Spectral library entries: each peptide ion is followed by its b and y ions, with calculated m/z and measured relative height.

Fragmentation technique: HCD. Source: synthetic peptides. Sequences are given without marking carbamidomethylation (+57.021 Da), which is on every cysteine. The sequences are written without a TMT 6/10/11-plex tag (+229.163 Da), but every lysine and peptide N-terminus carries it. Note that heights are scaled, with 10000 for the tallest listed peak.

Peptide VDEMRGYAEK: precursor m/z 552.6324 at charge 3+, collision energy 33
542.295 [10000] (y7^2+)
573.308 [4600] (b3)
606.816 [4399] (y8^2+)
444.266 [3301] (b2)
576.355 [2400] (y3)
796.440 [2200] (y5)
376.276 [2100] (y1)
430.729 [1899] (b5^2+)
505.318 [1899] (y2)
664.329 [1200] (y9^2+)
640.811 [1000] (b9^2+)
704.349 [900] (b4)
739.419 [700] (y4)
329.239 [500] (b1)
459.239 [300] (b6^2+)

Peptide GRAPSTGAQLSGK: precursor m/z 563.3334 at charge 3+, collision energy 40
520.329 [10000] (y3)
528.293 [4800] (b9^2+)
433.297 [4099] (y2)
633.413 [3501] (y4)
376.276 [2100] (y1)
222.150 [1600] (b2^2+)
927.521 [1600] (b8)
1055.579 [1600] (b9)
464.264 [1300] (b8^2+)
428.746 [1100] (b7^2+)
761.472 [1100] (y5)
856.484 [900] (b7)
443.293 [700] (b2)
584.835 [500] (b10^2+)
628.351 [500] (b11^2+)
1174.663 [500] (y10)
1255.696 [400] (b11)

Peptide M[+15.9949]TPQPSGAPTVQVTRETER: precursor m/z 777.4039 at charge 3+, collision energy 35
926.979 [10000] (y17^2+)
814.424 [3601] (y15^2+)
175.119 [3101] (y1)
703.365 [1801] (b4)
977.503 [1600] (y18^2+)
478.253 [1300] (b2)
658.352 [1300] (y11^2+)
377.206 [1100] (b1)
405.209 [900] (y3)
1015.508 [800] (b8)
722.381 [600] (y13^2+)
1078.546 [500] (b18^2+)
534.252 [400] (y4)
1315.696 [400] (y11)
693.870 [300] (y12^2+)
878.453 [300] (y16^2+)
944.471 [300] (b7)
1018.528 [300] (y8)
304.162 [200] (y2)
559.302 [200] (y9^2+)
765.897 [200] (y14^2+)
791.401 [200] (y6)
890.469 [200] (y7)
1627.840 [200] (y15)
345.680 [100] (y5^2+)
963.501 [100] (b16^2+)

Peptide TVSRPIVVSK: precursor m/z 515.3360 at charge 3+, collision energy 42
463.308 [10000] (y2)
562.376 [8301] (y3)
376.276 [7900] (y1)
661.445 [4800] (y4)
430.286 [4299] (b2)
337.213 [3799] (b4^2+)
871.581 [3799] (y6)
331.218 [2900] (b1)
517.318 [2500] (b3)
584.866 [1100] (b9^2+)
607.395 [1100] (y9^2+)
491.816 [1000] (b7^2+)
774.529 [1000] (y5)
673.419 [900] (b4)
541.350 [700] (b8^2+)
436.294 [500] (y6^2+)
442.282 [500] (b6^2+)
1081.693 [400] (b8)
385.740 [300] (b5^2+)
557.861 [300] (y8^2+)
982.625 [300] (b7)